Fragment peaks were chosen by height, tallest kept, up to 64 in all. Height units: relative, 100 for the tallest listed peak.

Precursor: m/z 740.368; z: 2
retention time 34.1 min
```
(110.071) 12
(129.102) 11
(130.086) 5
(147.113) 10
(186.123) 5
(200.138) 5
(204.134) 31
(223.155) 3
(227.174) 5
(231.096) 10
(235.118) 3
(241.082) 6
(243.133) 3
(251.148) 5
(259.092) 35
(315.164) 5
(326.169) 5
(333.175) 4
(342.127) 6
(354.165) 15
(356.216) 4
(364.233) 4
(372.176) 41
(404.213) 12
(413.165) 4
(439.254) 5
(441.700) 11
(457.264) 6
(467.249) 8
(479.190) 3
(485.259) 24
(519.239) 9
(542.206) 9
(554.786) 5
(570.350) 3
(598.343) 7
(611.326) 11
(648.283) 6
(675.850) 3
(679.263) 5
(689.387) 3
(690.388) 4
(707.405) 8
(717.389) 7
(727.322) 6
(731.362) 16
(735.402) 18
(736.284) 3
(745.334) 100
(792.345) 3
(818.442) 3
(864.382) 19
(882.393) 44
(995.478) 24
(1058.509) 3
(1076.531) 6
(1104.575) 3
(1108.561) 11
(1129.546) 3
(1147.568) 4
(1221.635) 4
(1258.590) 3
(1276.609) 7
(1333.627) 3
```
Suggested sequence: EELLLHPEDAEGK
Confidence: 99%
PTMs: none
Formula: C64H102N16O24
Intensity explained: 94%
Backbone bonds with an ion: 12 of 12
Residues whose order the peaks leave open: none
Matched peaks: immonium H (110.071) | y1-H2O (129.102) | y1-NH3 (130.086) | y1 (147.113) | y2-H2O (186.123) | y2 (204.134) | internal LH-CO (223.155) | internal LL (227.174) | a2 (231.096) | internal HP (235.118) | b2-H2O (241.082) | internal EL (243.133) | internal LH (251.148) | b2 (259.092) | y3-H2O (315.164) | y3 (333.175) | internal PED (342.127) | b3-H2O (354.165) | internal ELL (356.216) | internal LLH (364.233) | b3 (372.176) | y4 (404.213) | internal PEDA (413.165) | y8++ (441.700) | a4 (457.264) | b4-H2O (467.249) | internal HPED (479.190) | b4 (485.259) | y5 (519.239) | internal PEDAE (542.206) | y10++ (554.786) | a5 (570.350) | b5 (598.343) | y11++ (611.326) | y6 (648.283) | y12++ (675.850) | a6 (707.405) | b6-H2O (717.389) | y7-H2O (727.322) | prec-H2O++ (731.362) | b6 (735.402) | y7 (745.334) | y8-H2O (864.382) | y8 (882.393) | y9 (995.478) | b9-H2O (1058.509) | b9 (1076.531) | y10 (1108.561) | b10-H2O (1129.546) | b10 (1147.568) | y11 (1221.635) | b11-H2O (1258.590) | b11 (1276.609) | b12 (1333.627)

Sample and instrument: Sample conditions: run type: standard. For these spectra the fragmentation method was HCD. Origin: chemical peptide synthesis.